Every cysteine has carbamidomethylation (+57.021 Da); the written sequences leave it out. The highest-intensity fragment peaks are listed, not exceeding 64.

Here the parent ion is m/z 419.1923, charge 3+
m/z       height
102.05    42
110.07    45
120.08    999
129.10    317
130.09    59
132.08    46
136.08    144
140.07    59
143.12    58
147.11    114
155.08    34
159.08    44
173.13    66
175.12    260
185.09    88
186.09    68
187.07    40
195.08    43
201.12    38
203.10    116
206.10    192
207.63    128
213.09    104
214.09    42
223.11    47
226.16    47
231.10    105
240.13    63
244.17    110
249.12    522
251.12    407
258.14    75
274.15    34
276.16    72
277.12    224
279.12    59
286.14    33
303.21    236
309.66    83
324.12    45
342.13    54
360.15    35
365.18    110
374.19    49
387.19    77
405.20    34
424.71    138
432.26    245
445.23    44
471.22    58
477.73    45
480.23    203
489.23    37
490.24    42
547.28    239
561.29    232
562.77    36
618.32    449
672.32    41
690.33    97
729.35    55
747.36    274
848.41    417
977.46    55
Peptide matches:
* MFETEADEKR [99%]
Mods: none | Elemental formula: C52H82N14O20S | Calculated monoisotopic mass: 1254.5551 Da | Precursor error: +0.0 ppm | Explained intensity: 69% | Precursor neutral mass: 1254.555 Da | Order taken from the database: none
Ion assignments: 120.08 [imm F]; 249.12 [internal-FE-CO]; 618.32 [y(5)]; 848.41 [y(7)]; 251.12 [a(2)]; 747.36 [y(6)]; 175.12 [y(1)]; 432.26 [y(3)]; 547.28 [y(4)]; 303.21 [y(2)]; 277.12 [internal-FE]; 480.23 [y(8)-H2O^2]; 424.71 [y(7)^2]; 207.63 [y(3)-H2O^2]; 203.10 [internal-ET-CO]; 365.18 [y(6)-H2O^2]; 231.10 [internal-ET]; 213.09 [internal-ET-H2O]; 309.66 [y(5)^2]; 258.14 [internal-EK]; 240.13 [internal-EK-H2O]; 279.12 [b(2)]; 977.46 [y(8)]; 374.19 [y(6)^2]; 159.08 [internal-AD-CO]; 102.05 [imm E]; 187.07 [internal-AD]; 489.23 [y(8)^2]; 562.77 [y(9)^2]; 274.15 [y(4)^2]

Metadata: Fragmentation | HCD. Material: synthetic peptides.